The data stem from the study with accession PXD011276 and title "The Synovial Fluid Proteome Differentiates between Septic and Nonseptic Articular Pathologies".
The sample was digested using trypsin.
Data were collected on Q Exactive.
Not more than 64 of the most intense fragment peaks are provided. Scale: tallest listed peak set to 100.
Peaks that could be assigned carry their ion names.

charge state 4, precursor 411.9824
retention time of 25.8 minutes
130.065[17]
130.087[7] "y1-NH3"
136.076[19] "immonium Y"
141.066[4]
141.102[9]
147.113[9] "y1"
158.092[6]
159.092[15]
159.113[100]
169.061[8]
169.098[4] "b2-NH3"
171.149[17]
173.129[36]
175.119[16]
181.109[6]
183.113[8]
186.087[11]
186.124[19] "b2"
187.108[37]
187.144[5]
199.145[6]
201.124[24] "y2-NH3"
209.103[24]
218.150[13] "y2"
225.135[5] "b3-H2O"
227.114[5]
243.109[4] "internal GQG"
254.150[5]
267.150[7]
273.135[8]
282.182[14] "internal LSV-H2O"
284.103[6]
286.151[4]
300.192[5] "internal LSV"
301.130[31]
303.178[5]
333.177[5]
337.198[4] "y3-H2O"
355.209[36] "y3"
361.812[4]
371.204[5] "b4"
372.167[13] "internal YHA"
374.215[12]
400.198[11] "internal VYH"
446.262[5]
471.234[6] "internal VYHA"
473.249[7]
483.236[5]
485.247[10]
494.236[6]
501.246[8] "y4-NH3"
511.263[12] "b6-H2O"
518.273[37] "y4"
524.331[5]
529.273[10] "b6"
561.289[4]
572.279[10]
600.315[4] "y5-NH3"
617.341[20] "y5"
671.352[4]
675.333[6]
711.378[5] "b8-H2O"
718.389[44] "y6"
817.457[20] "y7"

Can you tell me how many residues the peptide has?
Residue count: 16.

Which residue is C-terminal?
Lysine, symbol K.

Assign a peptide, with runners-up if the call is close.
GKGQGTLSVVTVYHAK (0.99)

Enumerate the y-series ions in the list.
y1, y2, y3, y4, y5, y6 and y7.

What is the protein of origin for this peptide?
Complement C3 (C3, Q2UVX4, Bos taurus), residues 1335 to 1350 (shared; other genes: 1).